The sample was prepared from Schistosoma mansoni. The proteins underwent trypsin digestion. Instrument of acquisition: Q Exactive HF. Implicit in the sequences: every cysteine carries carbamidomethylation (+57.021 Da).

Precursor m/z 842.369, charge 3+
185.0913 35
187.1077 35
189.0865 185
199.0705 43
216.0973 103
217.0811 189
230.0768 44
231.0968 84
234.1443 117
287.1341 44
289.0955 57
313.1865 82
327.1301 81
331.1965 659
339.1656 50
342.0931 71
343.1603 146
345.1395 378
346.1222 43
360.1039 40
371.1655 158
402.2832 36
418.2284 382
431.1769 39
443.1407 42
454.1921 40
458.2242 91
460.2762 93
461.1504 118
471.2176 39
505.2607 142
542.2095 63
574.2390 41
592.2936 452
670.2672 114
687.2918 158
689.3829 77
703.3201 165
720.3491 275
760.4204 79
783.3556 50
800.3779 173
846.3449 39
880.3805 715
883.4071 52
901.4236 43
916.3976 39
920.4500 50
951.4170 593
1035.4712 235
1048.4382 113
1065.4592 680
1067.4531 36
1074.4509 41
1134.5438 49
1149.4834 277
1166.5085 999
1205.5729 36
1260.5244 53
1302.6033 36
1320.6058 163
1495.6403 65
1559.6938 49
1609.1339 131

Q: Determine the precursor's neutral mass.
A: The expression (m/z − 1.00728) × 3 evaluates to 2524.085 Da.

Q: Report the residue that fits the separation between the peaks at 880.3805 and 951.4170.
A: Observed 71.0365, residue mass 71.0371, matched to alanine (A).

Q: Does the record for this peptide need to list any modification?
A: No, nothing to report.

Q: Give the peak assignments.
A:
- 234.1443: y2
- 331.1965: y3
- 418.2284: y4
- 505.2607: y5
- 592.2936: y6
- 720.3491: y7
- 880.3805: y8
- 951.4170: y9
- 1065.4592: y10
- 1166.5085: y11
- 1495.6403: y14
- 217.0811: b2
- 345.1395: b3
- 458.2242: b4
- 687.2918: b6
- 800.3779: b7
- 901.4236: b8
- 1260.5244: b11
- 313.1865: y3-H2O
- 703.3201: y7-NH3
- 1048.4382: y10-NH3
- 1149.4834: y11-NH3
- 199.0705: b2-H2O
- 327.1301: b3-H2O
- 670.2672: b6-NH3
- 783.3556: b7-NH3
- 883.4071: b8-H2O
- 189.0865: a2
- 185.0913: int. SP
- 216.0973: int. TN
- 230.0768: int. ND
- 231.0968: int. TE
- 287.1341: int. TNA
- 289.0955: int. CQ
- 342.0931: int. EDD-H2O
- 343.1603: int. LND
- 346.1222: int. TED
- 360.1039: int. EDD
- 431.1769: int. DDVT
- 461.1504: int. TEDD
- 471.2176: int. QLND

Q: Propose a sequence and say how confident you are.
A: SEQLNDLTEDDVTNACQSSSPSK
Conf.: 0.99

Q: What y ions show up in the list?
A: y2, y3, y4, y5, y6, y7, y8, y9, y10, y11 and y14.

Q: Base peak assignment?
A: What appears at m/z 1166.5085 is y11, namely the last 11 residues (TNACQSSSPSK), charge 1+.

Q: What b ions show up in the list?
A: b2, b3, b4, b6, b7, b8 and b11.

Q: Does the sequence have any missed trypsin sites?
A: Count: 0.